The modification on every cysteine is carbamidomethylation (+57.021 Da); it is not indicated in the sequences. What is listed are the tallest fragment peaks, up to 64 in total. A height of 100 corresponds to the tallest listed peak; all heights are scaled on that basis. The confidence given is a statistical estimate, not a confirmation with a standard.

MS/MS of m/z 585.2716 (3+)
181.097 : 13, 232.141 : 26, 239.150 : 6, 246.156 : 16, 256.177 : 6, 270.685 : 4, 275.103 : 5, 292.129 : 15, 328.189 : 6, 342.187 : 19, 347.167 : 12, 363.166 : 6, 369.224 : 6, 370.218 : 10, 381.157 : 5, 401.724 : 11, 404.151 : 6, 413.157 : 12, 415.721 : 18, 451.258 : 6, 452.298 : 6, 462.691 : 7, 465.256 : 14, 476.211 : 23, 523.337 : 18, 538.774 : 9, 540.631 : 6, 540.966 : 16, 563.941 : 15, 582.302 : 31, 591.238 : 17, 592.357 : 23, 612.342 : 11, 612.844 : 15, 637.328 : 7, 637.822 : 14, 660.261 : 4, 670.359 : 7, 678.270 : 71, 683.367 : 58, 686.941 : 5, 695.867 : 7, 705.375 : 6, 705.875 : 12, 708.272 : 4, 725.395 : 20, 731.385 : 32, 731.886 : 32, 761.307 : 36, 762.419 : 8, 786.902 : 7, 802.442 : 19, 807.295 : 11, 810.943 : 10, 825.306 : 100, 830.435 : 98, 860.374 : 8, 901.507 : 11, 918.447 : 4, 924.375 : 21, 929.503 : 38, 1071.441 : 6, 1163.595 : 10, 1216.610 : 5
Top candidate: VRPVACFVM(+15.99)SDEN(+0.98)GR, firm, 99%
Calculated monoisotopic mass: 1752.7923 Da
Precursor error: +0.4 ppm
Intensity explained: 64%
Cleavages seen: 11 of 14
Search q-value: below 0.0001
Protein match: Inorganic pyrophosphatase (ppa, A0A0D8FST2)
Residues the ladder does not order: V1-R2, P3-V4, G14-R15
Fragment ions:
181.097 : 13 = ?, 232.141 : 26 = y2, 239.150 : 6 = b2-NH3, 246.156 : 16 = ?, 256.177 : 6 = b2, 270.685 : 4 = ?, 275.103 : 5 = ?, 292.129 : 15 = ?, 328.189 : 6 = ?, 342.187 : 19 = b6^2, 347.167 : 12 = y3, 363.166 : 6 = ?, 369.224 : 6 = ?, 370.218 : 10 = ?, 381.157 : 5 = y7-CH4SO^2, 401.724 : 11 = ?, 404.151 : 6 = y7-H2O^2, 413.157 : 12 = y7^2, 415.721 : 18 = b7^2, 451.258 : 6 = ?, 452.298 : 6 = b4, 462.691 : 7 = y8^2, 465.256 : 14 = b8^2, 476.211 : 23 = y4, 523.337 : 18 = b5, 538.774 : 9 = b9^2, 540.631 : 6 = ?, 540.966 : 16 = ?, 563.941 : 15 = precursor-CH4SO^3, 582.302 : 31 = ?, 591.238 : 17 = y5, 592.357 : 23 = ?, 612.342 : 11 = ?, 612.844 : 15 = ?, 637.328 : 7 = ?, 637.822 : 14 = ?, 660.261 : 4 = y6-H2O, 670.359 : 7 = ?, 678.270 : 71 = y6, 683.367 : 58 = b6, 686.941 : 5 = ?, 695.867 : 7 = ?, 705.375 : 6 = ?, 705.875 : 12 = ?, 708.272 : 4 = ?, 725.395 : 20 = ?, 731.385 : 32 = ?, 731.886 : 32 = ?, 761.307 : 36 = y7-CH4SO, 762.419 : 8 = ?, 786.902 : 7 = ?, 802.442 : 19 = a7, 807.295 : 11 = y7-H2O, 810.943 : 10 = ?, 825.306 : 100 = y7, 830.435 : 98 = b7, 860.374 : 8 = y8-CH4SO, 901.507 : 11 = a8, 918.447 : 4 = ?, 924.375 : 21 = y8, 929.503 : 38 = b8, 1071.441 : 6 = y9, 1163.595 : 10 = ?, 1216.610 : 5 = ?

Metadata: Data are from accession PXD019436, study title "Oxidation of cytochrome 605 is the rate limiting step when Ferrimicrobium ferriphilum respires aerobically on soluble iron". Sample origin: Ferrimicrobium acidiphilum DSM 19497. Recorded for this sample: strain: DSM 19497; material: cells. The protease here was trypsin. Which instrument and fragmentation? Orbitrap Fusion and HCD.